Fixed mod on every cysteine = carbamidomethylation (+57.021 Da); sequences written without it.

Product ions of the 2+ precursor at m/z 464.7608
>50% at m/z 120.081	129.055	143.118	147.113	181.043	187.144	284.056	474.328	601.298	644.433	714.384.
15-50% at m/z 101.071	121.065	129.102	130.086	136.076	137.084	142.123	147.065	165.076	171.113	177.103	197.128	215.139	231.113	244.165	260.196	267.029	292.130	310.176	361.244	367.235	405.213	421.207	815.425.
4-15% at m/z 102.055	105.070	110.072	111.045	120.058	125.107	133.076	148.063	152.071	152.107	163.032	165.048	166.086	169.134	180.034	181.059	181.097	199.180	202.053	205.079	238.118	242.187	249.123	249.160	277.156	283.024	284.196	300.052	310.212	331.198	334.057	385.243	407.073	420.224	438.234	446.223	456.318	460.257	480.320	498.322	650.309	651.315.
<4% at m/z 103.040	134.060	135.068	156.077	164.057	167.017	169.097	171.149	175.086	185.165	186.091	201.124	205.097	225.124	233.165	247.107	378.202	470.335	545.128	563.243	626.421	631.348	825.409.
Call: LTLYQYK
Confidence: secure, 99%
Modified residues: none | Calculated monoisotopic mass: 927.5066 Da | Precursor error: +0.5 ppm | Explained intensity: 34%
Assigned peaks:
m/z 101.071: imm Q
m/z 129.102: y1-18
m/z 130.086: y1-17
m/z 136.076: imm Y
m/z 147.113: y1
m/z 187.144: a2
m/z 197.128: b2-18
m/z 215.139: b2
m/z 310.176: y2
m/z 310.212: b3-18
m/z 378.202: TLY internal
m/z 405.213: LYQ internal
m/z 420.224: y3-18
m/z 421.207: y3-17
m/z 438.234: y3
m/z 601.298: y4
m/z 714.384: y5
m/z 815.425: y6

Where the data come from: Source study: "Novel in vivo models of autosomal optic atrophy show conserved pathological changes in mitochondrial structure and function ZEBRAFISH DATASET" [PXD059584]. The sample comes from Danio rerio. Experimental condition: material: larval heads. The protease here was trypsin. Acquisition instrument: Q Exactive. These are deconvoluted peaks, so an ion of higher charge, the precursor included, can appear at its 1+ m/z.